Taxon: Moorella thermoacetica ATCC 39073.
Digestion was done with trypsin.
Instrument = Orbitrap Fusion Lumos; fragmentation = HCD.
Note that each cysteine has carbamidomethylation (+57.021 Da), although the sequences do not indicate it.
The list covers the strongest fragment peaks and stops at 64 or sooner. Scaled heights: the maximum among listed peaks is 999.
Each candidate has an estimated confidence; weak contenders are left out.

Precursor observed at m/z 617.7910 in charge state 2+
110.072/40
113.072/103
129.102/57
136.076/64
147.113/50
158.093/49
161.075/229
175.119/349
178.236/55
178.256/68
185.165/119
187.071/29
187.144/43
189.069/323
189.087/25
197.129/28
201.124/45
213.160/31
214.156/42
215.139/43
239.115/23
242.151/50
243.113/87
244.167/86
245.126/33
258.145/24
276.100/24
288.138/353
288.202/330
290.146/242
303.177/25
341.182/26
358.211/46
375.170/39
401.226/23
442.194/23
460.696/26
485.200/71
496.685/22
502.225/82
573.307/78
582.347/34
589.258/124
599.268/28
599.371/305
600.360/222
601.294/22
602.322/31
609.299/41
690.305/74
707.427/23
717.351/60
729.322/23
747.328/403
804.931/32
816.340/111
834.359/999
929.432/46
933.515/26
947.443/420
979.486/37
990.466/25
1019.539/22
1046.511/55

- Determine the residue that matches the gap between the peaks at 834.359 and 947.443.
  They sit 113.084 apart, and that matches leucine or isoleucine (L/I) (residue mass 113.084).

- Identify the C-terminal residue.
  Arginine (R)

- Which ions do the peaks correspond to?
  y1-NH3 (158.093); a2 (161.075); y1 (175.119); VI-CO internal (185.165); b2 (189.069); TS internal (189.087); IS internal (201.124); VI internal (213.160); ISG internal (258.145); b3 (288.138); y2 (290.146); b4 (401.226); y4-NH3 (485.200); y4 (502.225); y5 (589.258); y6 (690.305); y7-H2O (729.322); y7 (747.328); y8 (834.359); y9-H2O (929.432); y9 (947.443); y10 (1046.511)

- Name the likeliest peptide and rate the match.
  * GMVISGTSPDDR | 0.99